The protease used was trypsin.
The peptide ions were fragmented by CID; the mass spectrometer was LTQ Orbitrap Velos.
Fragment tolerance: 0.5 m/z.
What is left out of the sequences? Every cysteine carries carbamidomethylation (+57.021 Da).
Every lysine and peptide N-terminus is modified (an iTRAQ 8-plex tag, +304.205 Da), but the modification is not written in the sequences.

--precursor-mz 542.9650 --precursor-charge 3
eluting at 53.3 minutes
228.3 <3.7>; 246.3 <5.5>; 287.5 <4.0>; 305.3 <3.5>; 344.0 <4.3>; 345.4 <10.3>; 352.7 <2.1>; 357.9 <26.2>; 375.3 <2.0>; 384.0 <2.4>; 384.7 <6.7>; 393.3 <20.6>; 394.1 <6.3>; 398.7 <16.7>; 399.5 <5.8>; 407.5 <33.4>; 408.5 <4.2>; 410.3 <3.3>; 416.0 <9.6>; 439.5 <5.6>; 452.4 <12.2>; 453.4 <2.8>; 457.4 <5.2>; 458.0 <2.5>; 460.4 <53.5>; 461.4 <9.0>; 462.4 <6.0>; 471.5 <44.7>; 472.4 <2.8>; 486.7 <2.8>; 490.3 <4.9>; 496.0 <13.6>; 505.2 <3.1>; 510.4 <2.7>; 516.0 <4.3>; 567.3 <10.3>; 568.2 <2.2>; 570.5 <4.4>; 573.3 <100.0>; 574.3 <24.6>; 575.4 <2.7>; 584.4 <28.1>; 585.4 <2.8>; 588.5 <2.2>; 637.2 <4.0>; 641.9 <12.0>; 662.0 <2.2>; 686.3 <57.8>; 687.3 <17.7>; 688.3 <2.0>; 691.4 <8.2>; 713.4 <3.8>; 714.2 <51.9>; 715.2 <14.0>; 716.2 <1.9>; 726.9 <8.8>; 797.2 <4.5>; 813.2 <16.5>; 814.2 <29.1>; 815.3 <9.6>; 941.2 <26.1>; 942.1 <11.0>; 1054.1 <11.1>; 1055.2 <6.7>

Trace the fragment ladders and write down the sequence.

Charge 3+ and m/z 542.9650 put the neutral mass of the precursor at 1625.873 Da.

The y series goes from the C-terminus, and its starting value is water plus a proton (19.018):
y? 460.4: +441.4 = an open gap
y? 573.3: +112.9 = L/I
y? 814.2: +240.9 = perhaps L/I + Q (order unknown)
From the last y ion up to MH+: 812.7 = an open gap

Reading from the N-terminal end, the b series starts at a proton (1.007):
b1 452.4: +451.4 = F with the terminal +304.21
b2 567.3: +114.9 = D
b3 714.2: +146.9 = possibly F, or M(+15.99)
b4 813.2: +99.0 = V
b5 941.2: +128.0 = Q

From b 941.2, y 573.3 and the neutral mass: 113.4 = L/I

The steps fix FD[146.9]VQLL[441.4], where a mass stands for residues that they leave open. Mass does not tell L from I, so L stands for either.

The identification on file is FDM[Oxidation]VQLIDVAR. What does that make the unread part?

M[Oxidation] weighs 147.035, for the gap of 146.9.
DVAR weighs 441.234, for the gap of 441.4.
Peptide mass: 1625.875 Da (calculated).

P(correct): 99%
Ion assignments: 398.7 [y7-H2O^2]; 407.5 [y7^2]; 452.4 [b1]; 453.4 [b1 M+1]; 457.4 [y8^2]; 460.4 [y4]; 461.4 [y4 M+1]; 471.5 [b5^2]; 567.3 [b2]; 568.2 [b2 M+1]; 573.3 [y5]; 574.3 [y5 M+1]; 584.4 [b7^2]; 641.9 [b8^2]; 686.3 [y6 or a3]; 691.4 [b9^2]; 714.2 [b3]; 715.2 [b3 M+1]; 726.9 [b10^2]; 813.2 [b4]; 814.2 [y7]; 815.3 [y7 M+1]; 941.2 [b5]; 942.1 [b5 M+1]